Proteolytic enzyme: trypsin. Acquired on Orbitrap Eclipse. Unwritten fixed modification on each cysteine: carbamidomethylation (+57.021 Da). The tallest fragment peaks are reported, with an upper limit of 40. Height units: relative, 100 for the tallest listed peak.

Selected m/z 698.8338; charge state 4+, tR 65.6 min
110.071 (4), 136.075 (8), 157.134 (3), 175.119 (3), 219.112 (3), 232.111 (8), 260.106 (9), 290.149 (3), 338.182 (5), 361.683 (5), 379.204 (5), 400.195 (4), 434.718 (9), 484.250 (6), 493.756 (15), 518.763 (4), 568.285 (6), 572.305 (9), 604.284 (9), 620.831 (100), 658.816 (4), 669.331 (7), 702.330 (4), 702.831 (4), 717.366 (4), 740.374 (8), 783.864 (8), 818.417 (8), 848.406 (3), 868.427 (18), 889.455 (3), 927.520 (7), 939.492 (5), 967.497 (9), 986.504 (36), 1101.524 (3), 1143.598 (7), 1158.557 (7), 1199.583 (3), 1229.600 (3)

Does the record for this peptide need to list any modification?
Negative.

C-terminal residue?
Arginine (R)

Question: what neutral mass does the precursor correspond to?
(m/z − 1.00728) × 4 = 2791.306 Da.

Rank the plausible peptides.
#1 AGRDPATAQVCVYSSAGDPATLHEYR (confidence 0.99)

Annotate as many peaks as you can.
mz,ion
175.119,y1+
338.182,y2+
604.284,y4+
717.366,y5+
818.417,y6+
889.455,y7+
986.504,y8+
493.756,y8++
1101.524,y9+
1158.557,y10+
1229.600,y11+
658.816,y12++
702.330,y13++
783.864,y14++
400.195,b4+
568.285,b6+
669.331,b7+
740.374,b8+
868.427,b9+
434.718,b9++
967.497,b10+
484.250,b10++
361.683,b8-H2O++
232.111,VC-CO internal
260.106,VC internal
110.071,immonium H
136.075,immonium Y
702.831,y13++ isotope

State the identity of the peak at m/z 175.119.
m/z 175.119 = y1+; the last residue (R), charge 1+.